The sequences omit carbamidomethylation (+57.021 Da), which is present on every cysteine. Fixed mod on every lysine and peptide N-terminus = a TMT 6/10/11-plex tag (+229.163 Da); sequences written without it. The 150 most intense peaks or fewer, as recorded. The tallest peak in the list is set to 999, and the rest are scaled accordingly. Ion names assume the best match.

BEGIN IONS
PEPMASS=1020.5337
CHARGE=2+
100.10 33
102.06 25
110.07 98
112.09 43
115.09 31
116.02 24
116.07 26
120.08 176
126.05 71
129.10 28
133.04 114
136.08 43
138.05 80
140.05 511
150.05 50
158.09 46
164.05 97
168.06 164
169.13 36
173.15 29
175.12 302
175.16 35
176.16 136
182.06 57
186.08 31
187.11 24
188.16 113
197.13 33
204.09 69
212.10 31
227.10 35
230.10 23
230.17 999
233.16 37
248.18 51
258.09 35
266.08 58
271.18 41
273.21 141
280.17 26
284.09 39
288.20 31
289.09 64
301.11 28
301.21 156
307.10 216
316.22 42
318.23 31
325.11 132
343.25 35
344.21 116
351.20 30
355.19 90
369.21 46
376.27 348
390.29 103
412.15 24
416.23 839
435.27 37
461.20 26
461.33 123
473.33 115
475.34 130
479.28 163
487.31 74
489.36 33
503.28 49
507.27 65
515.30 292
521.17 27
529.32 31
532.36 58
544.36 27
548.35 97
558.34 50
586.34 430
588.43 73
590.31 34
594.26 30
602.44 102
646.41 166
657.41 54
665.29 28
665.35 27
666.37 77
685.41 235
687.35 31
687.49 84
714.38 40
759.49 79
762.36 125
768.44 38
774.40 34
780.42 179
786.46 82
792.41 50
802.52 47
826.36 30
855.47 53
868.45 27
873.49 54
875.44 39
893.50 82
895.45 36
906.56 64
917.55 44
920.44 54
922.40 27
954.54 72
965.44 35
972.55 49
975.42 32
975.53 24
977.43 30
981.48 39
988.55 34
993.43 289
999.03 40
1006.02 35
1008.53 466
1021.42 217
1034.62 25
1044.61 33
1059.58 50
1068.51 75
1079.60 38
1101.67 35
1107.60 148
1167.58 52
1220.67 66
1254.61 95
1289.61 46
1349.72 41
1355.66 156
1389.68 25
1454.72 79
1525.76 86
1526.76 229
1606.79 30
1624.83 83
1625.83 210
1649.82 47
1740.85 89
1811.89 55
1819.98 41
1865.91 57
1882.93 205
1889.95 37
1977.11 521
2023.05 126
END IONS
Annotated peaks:
m/z 175.12: y_1 +R
m/z 288.20: y_2 +L
m/z 435.27: y_3 +F
m/z 548.35: y_4 +L
m/z 981.48: y_8
m/z 1068.51: y_9 +S
m/z 1167.58: y_10 +V
m/z 1254.61: y_11 +S
m/z 1355.66: y_12 +T
m/z 1454.72: y_13 +V
m/z 1525.76: y_14 +A
m/z 1624.83: y_15 +V
m/z 301.21: b_1 +A
m/z 416.23: b_2 +D
m/z 515.30: b_3 +V
m/z 586.34: b_4 +A
m/z 685.41: b_5 +V
m/z 786.46: b_6 +T
m/z 873.49: b_7 +S
m/z 972.55: b_8 +V
m/z 1059.58: b_9 +S
m/z 158.09: y_1-NH3
m/z 271.18: y_2-NH3
m/z 768.44: b_6-H2O
m/z 855.47: b_7-H2O
m/z 954.54: b_8-H2O
m/z 273.21: a_1
m/z 487.31: a_3
m/z 558.34: a_4
m/z 657.41: a_5
m/z 503.28: int(ELFL)
m/z 102.06: E immonium
m/z 112.09: R-NH3 immonium
m/z 120.08: F immonium
m/z 133.04: C(cam) immonium
m/z 230.17: cleaved tag
Possible sequences:
  ADVAVTSVSSGCELFLR | 0.99
Chemical formula: C85[13C]4H147N22[15N]O29S | Precursor mass error: -1.6 ppm | Explained intensity: 37% | Bonds covered: 13 of 16 | Protein's organism: Nematostella vectensis | Measured neutral mass: 2039.053 Da | Order not fixed by the main ion series: S10-E13

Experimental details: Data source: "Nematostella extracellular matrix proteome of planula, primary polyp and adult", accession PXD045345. In terms of species, the sample is from Nematostella vectensis. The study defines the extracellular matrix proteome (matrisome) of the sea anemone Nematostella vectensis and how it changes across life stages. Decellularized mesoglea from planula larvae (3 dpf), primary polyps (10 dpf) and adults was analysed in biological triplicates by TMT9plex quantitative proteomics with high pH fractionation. The sample: material: decellularized mesoglea (extracellular matrix). The protease used was trypsin. Spectra were acquired on Q Exactive.